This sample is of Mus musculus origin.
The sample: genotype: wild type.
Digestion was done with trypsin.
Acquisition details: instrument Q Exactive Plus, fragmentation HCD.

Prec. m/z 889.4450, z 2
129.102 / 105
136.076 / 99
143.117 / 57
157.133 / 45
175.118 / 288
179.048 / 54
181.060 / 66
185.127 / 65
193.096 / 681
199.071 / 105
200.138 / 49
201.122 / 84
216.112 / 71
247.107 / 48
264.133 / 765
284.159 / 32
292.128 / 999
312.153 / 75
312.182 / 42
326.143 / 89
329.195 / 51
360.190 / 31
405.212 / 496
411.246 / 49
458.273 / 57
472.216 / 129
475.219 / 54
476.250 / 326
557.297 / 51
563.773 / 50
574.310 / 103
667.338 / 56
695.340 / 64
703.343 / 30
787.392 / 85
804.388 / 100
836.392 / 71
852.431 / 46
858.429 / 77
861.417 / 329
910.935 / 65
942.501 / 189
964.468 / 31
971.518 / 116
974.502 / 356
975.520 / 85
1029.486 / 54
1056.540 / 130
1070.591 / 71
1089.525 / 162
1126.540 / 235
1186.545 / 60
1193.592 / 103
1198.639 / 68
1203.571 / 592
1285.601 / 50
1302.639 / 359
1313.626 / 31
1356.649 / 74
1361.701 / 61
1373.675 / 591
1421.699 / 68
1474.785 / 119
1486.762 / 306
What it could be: {"[Carbamidomethyl]-YAIAVNDLGTEYVHR": "70%"}
Neutral mass: 1776.875 Da
Assigned peaks:
imm. Y 136.076
int AI-CO 157.133
y1 175.118
int AI 185.127
a1 193.096
a2 264.133
b2 292.128
b3 405.212
y3 411.246
b4 476.250
y4 574.310
b7 804.388
y7 861.417
y9 1089.525
y10-NH3 1186.545
y10 1203.571
y11 1302.639
y12-NH3 1356.649
y12 1373.675
y13 1486.762